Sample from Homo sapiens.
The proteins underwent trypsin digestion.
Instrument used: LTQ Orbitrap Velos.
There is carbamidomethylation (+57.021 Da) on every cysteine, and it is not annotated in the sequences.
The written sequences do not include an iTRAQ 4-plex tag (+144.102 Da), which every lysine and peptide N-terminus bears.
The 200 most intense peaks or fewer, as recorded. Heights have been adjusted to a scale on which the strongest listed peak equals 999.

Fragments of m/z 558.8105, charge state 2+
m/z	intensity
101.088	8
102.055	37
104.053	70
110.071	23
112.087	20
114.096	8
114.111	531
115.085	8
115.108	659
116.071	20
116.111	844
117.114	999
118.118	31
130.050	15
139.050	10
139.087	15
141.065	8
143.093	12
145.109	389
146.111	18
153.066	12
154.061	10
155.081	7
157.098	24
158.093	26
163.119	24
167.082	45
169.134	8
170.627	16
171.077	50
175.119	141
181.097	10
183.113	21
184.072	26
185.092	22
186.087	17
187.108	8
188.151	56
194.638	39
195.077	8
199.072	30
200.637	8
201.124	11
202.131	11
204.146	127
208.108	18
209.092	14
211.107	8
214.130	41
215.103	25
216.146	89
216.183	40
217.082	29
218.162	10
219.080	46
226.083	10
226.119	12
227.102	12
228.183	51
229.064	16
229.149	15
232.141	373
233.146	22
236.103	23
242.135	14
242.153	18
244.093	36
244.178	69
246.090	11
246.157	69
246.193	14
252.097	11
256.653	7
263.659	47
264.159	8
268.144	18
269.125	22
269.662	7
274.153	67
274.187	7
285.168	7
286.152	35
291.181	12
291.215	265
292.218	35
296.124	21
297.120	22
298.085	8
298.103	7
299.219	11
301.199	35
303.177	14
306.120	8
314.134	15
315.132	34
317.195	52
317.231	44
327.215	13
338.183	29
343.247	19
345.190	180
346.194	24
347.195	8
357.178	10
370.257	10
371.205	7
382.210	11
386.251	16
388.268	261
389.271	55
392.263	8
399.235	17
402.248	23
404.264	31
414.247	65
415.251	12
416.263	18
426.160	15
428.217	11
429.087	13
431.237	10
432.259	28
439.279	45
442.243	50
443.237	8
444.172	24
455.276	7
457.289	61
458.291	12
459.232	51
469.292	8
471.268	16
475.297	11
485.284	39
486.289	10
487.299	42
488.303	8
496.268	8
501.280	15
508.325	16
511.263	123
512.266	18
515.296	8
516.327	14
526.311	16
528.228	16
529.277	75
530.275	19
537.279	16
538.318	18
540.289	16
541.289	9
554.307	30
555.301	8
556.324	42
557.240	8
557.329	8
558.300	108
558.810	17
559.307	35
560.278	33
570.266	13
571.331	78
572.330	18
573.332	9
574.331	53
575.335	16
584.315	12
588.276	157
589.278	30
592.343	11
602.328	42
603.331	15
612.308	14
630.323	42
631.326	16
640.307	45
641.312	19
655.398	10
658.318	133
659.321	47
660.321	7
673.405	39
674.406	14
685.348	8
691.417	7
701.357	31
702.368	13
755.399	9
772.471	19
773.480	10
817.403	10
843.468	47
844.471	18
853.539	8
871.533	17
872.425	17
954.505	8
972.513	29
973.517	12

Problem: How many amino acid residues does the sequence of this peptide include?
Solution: Number of residues: 8.

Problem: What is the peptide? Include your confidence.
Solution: EANEILQR (highly likely)

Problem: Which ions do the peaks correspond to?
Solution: 175.12: y(1); 303.18: y(2); 416.26: y(3); 843.47: y(7); 274.15: b(1); 345.19: b(2); 459.23: b(3); 588.28: b(4); 701.36: b(5); 158.09: y(1)-NH3; 285.17: y(2)-H2O; 286.15: y(2)-NH3; 399.24: y(3)-NH3; 755.40: y(6)-NH3; 570.27: b(4)-H2O; 246.16: a(1); 317.20: a(2); 431.24: a(3); 560.28: a(4); 558.81: precursor²⁺; 102.06: immonium E; 112.09: immonium R-NH3; 145.11: whole tag; 114.11: reporter; 115.11: reporter; 116.11: reporter; 117.11: reporter; 118.12: reporter isotope; 146.11: whole tag isotope; 346.19: b(2) isotope; 347.20: b(2) 2nd isotope; 589.28: b(4) isotope; 844.47: y(7) isotope

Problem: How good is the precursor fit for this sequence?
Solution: The error is +0.7 ppm, given a calculated m/z of 558.8101.